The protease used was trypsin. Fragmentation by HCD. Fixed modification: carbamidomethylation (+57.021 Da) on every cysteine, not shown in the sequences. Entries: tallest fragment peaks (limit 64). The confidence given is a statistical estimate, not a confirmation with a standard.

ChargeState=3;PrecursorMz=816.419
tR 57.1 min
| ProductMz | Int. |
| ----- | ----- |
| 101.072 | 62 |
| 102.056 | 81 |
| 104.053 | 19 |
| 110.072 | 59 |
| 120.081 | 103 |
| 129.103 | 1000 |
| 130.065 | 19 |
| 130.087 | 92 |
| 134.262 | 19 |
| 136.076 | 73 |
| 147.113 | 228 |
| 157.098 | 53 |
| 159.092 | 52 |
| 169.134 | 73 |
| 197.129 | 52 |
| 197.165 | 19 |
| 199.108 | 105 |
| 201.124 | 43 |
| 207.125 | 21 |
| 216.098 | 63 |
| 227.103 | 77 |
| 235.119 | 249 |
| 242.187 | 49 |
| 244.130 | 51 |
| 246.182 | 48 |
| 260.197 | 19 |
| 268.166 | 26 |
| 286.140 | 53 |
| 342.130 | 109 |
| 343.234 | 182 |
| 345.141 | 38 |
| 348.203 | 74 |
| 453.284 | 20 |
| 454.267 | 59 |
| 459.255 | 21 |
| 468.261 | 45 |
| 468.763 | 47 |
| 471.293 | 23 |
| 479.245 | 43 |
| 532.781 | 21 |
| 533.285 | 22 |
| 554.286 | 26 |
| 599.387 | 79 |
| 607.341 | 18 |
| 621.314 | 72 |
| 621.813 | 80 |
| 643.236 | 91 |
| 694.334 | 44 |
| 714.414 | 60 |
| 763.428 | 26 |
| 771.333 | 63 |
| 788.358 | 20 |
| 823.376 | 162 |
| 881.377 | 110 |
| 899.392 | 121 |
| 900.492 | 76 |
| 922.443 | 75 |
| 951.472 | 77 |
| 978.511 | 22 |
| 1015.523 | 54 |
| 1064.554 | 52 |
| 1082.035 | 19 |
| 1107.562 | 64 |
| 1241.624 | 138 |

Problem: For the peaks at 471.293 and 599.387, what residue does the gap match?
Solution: The gap equals 128.094 and corresponds to lysine (K), which has a residue mass of 128.095.

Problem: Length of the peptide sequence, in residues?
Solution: 20 residues in total.

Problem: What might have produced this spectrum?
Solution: [+43.0058]-IKPHLMSQEVPEDWDKQPVK, probability 0.85

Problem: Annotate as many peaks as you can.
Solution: [(129.103, "a(1)"), (235.119, "PH internal"), (147.113, "y(1)"), (343.234, "y(3)"), (1241.624, "y(10)"), (342.130, "PED internal"), (199.108, "PE-CO internal"), (130.087, "y(1)-NH3"), (643.236, "PEDWD internal"), (102.056, "imm. E"), (621.813, "y(10)++ 13C"), (599.387, "y(5)"), (227.103, "PE internal"), (900.492, "y(7)"), (348.203, "PHL internal"), (169.134, "VP-CO internal"), (621.314, "y(10)++"), (1107.562, "b(9)"), (771.333, "PEDWDK internal"), (216.098, "SQ internal"), (101.072, "imm. Q"), (714.414, "y(6)"), (110.072, "imm. H"), (454.267, "y(4)-NH3"), (1015.523, "y(8)"), (157.098, "b(1)"), (159.092, "imm. W"), (197.129, "VP internal"), (244.130, "DK internal"), (246.182, "y(2)"), (694.334, "PHLMSQ internal"), (479.245, "PHLM internal"), (345.141, "SQE internal"), (763.428, "b(6)"), (554.286, "b(9)++"), (268.166, "b(2)-NH3"), (471.293, "y(4)"), (978.511, "b(8)"), (207.125, "PH-CO internal"), (453.284, "y(4)-H2O"), (104.053, "imm. M"), (1082.035, "y(18)++")]